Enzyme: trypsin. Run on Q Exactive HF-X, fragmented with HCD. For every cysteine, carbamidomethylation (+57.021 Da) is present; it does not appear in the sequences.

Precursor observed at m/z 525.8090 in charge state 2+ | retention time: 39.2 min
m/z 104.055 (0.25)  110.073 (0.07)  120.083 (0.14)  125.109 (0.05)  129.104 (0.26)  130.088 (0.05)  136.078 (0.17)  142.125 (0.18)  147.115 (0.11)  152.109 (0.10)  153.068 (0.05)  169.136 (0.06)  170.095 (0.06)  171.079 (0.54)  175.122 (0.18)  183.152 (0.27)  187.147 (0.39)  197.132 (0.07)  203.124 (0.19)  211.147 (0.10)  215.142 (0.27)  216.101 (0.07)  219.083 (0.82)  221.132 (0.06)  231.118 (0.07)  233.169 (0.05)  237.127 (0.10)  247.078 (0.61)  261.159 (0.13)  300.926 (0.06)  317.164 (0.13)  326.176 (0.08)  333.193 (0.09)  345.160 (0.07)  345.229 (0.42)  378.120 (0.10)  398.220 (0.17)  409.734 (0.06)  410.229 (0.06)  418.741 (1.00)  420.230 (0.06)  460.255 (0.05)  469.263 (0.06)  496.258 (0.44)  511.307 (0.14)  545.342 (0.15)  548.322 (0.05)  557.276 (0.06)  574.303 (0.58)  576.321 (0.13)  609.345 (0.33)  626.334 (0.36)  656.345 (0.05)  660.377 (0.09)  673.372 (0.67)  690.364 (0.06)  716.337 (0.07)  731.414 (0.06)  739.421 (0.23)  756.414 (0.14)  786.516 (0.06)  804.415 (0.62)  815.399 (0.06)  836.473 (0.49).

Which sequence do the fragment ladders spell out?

Since the precursor at m/z 525.8090 has charge 2+, its neutral mass is 1049.603 Da.

y ions in order from the C-terminus, measured from water plus a proton (19.018):
y1 147.115: +128.097 = K
y2 261.159: +114.044 = N
y3 398.220: +137.061 = H
y4 511.307: +113.087 = L/I
y5 626.334: +115.027 = D
y6 739.421: +113.087 = L/I
y7 836.473: +97.052 = P
Between the last y ion and the whole peptide (MH+): 214.14 = a gap consistent with L/I + T

Reading, N- to C-terminus: [214.14]PLDLHNK (unresolved stretches are given as masses). Mass does not tell L from I, so L stands for either.

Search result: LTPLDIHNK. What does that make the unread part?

214.14: LT, 214.132 by calculation
Peptide mass: 1049.587 Da (calculated).

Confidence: 0.99
Ions assigned: {"y1": 147.115, "y2": 261.159, "y3": 398.220, "y4": 511.307, "y5": 626.334, "y6": 739.421, "y7": 836.473, "y7^2": 418.741, "y8^2": 469.263, "b2": 215.142, "y1-H2O": 129.104, "y1-NH3": 130.088, "y7-H2O^2": 409.734, "y7-NH3^2": 410.229, "y8-H2O^2": 460.255, "b2-H2O": 197.132, "a2": 187.147, "int. PLD": 326.176, "int. PLDIH": 576.321, "int. PLDIHN": 690.364, "imm. H": 110.073}